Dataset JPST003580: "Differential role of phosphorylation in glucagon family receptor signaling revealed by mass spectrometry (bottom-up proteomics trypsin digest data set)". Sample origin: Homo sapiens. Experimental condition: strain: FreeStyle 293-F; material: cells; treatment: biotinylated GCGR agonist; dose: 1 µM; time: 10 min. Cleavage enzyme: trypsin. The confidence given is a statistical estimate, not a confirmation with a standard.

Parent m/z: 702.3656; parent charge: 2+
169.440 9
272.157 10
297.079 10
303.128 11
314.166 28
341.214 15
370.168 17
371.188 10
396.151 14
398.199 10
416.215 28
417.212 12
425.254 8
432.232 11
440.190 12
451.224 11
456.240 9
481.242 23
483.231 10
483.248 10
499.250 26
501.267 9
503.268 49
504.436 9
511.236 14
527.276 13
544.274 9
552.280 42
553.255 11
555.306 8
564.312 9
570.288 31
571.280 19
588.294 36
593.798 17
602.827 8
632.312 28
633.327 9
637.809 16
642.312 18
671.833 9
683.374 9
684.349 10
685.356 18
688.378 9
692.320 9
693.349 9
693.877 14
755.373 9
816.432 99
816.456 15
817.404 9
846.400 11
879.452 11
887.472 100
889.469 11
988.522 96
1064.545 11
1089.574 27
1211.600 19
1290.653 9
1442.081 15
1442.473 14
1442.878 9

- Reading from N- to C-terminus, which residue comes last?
  Arginine, symbol R.

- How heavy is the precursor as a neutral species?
  The neutral mass is 1402.717 Da, from (m/z − 1.00728) × 2.

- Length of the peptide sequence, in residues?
  13 residues in total.

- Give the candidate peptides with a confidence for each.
  LSNTTAIAEAWAR [high]

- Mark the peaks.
  303.128 → internal SNT
398.199 → b(4)-H2O
416.215 → b(4)
432.232 → y(3)
499.250 → b(5)-H2O
503.268 → y(4)
570.288 → b(6)-H2O
571.280 → b(6)-NH3
588.294 → b(6)
593.798 → y(11)-NH3++
632.312 → y(5)
683.374 → b(7)-H2O
684.349 → b(7)-NH3
693.349 → precursor-H2O++
816.432 → y(7)
887.472 → y(8)
988.522 → y(9)
1089.574 → y(10)
1211.600 → b(12)-H2O
1290.653 → y(12)

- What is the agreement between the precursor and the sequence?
  From the calculated m/z, 702.3675, an error of -2.7 ppm follows.

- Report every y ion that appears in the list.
  y3, y4, y5, y7, y8, y9, y10 and y12.